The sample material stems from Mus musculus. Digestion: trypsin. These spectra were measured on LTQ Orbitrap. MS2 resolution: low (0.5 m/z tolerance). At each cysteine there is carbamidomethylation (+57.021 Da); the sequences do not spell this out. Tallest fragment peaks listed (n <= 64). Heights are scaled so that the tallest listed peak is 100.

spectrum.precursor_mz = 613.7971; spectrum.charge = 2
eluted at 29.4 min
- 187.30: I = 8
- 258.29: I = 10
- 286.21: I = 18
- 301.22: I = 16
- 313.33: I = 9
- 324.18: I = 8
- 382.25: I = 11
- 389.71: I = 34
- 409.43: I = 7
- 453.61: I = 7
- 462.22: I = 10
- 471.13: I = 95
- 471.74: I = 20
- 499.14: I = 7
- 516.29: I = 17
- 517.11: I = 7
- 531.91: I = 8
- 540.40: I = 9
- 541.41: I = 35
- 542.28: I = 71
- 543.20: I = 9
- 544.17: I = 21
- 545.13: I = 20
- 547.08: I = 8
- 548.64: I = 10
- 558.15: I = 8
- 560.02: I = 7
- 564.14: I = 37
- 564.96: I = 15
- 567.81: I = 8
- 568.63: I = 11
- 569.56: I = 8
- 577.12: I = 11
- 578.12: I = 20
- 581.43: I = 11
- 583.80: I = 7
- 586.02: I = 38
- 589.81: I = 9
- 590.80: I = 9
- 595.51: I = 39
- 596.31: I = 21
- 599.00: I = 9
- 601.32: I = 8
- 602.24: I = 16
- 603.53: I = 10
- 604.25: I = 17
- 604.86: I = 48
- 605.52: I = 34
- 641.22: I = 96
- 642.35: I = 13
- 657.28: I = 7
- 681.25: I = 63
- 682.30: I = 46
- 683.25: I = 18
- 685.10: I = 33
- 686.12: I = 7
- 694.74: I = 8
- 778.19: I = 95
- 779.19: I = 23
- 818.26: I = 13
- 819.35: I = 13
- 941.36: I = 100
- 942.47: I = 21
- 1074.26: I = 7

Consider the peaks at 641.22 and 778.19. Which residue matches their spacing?
The gap is 136.97, which matches histidine (H), residue mass 137.06.

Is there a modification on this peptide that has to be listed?
Yes, modified as follows: a heavy SILAC label on R9.

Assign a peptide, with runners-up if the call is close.
VWYHVCSNR[Label:13C(6)]
Assignment confidence: 99%
Other candidates: none found

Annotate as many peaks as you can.
286.21 (b2+) | 382.25 (y3+) | 389.71 (y6++) | 471.13 (y7++) | 542.28 (y4+) | 543.20 (y4+ isotope) | 564.14 (y8++) | 586.02 (b4+) | 604.86 (prec-H2O++) | 605.52 (prec-NH3++) | 641.22 (y5+) | 642.35 (y5+ isotope) | 657.28 (a5+) | 685.10 (b5+) | 686.12 (b5+ isotope) | 778.19 (y6+) | 779.19 (y6+ isotope) | 941.36 (y7+) | 942.47 (y7+ isotope)

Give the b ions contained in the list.
b2, b4 and b5.

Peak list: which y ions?
y3, y4, y5, y6, y7 and y8.

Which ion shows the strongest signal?
m/z 941.36: y7+, the last 7 residues (YHVCSNR), charge 1+.